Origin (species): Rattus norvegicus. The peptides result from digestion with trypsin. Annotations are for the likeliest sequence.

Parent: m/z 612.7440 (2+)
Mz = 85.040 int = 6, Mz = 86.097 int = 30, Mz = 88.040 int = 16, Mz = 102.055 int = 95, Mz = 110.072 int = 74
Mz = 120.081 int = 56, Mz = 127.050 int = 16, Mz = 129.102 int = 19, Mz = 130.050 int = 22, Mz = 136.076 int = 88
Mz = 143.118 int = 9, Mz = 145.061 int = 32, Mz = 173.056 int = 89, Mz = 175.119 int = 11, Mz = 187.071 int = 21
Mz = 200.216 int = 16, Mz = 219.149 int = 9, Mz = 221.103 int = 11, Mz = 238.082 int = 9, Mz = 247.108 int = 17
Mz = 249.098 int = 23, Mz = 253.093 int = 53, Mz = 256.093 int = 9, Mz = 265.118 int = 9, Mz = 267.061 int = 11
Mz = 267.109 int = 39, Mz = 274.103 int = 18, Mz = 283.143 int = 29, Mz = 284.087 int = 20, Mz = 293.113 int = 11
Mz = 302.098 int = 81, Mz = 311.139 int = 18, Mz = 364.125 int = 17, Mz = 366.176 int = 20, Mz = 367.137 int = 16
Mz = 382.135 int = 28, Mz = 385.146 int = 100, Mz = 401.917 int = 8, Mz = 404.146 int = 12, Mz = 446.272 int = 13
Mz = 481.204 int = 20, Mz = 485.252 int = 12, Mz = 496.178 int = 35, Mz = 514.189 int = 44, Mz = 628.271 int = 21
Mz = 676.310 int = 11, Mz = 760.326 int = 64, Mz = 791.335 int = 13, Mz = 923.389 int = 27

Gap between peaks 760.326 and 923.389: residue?
Peak-to-peak difference 163.063; matches tyrosine (Y), residue mass 163.063.

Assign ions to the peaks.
[(385.146, "y4"), (514.189, "y5 +E"), (760.326, "y7 +FV"), (923.389, "y8 +Y"), (173.056, "b2 +DG"), (302.098, "b3 +E"), (367.137, "y4-H2O"), (496.178, "y5-H2O"), (284.087, "b3-H2O"), (88.040, "a1"), (145.061, "a2"), (274.103, "a3"), (187.071, "GE internal"), (249.098, "EH-H2O internal"), (253.093, "HD internal"), (265.118, "EY-CO internal"), (267.109, "EH internal"), (283.143, "YF-CO internal"), (293.113, "EY internal"), (311.139, "YF internal"), (364.125, "EHD-H2O internal"), (366.176, "VEH internal"), (382.135, "EHD internal"), (481.204, "VEHD internal"), (102.055, "Imm-E"), (110.072, "Imm-H"), (120.081, "Imm-F"), (136.076, "Imm-Y")]

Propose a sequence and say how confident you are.
1) DGEYFVEHDGG | confident, 99%